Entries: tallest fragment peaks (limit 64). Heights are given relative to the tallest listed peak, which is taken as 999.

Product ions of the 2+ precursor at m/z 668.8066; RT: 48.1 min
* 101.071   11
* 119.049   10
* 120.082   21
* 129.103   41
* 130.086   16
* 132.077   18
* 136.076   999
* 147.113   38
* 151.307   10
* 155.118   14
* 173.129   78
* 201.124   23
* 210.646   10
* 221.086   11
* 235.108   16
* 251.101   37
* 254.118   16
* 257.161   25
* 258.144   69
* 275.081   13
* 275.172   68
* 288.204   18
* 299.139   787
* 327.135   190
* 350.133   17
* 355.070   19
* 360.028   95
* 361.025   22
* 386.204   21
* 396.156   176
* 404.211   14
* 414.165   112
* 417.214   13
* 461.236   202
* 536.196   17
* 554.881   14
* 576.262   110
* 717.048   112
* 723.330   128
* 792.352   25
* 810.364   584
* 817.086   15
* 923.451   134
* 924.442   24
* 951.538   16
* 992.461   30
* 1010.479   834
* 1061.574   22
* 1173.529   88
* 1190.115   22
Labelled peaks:
imm. Y	136.08
y9	1010.48
a2	299.14
y7	810.36
y4	461.24
b2	327.14
b3-H2O	396.16
y8	923.45
y6	723.33
b3	414.17
y5	576.26
y10	1173.53
SI-CO internal	173.13
y2-NH3	258.14
y2	275.17
y1-H2O	129.10
y1	147.11
YS internal	251.10
y9-H2O	992.46
y7-H2O	792.35
y2-H2O	257.16
SI internal	201.12
imm. F	120.08
y3-H2O	386.20
SFD internal	350.13
y1-NH3	130.09
SF internal	235.11
y3	404.21
imm. Q	101.07
Candidate peptides:
1. YYSISFDGEQK (prob. 99%)
PTMs: none | Chemical formula: C61H85N13O21 | Monoisotopic mass: 1335.5983 Da | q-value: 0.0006 | From protein: Profilin (GSPATT00028852001, A0BH00) | Location: 88-98

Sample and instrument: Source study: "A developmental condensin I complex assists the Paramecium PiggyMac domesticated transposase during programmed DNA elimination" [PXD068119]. The sample was prepared from Paramecium tetraurelia. The enzyme used for digestion was trypsin. Data acquired on timsTOF Pro 2.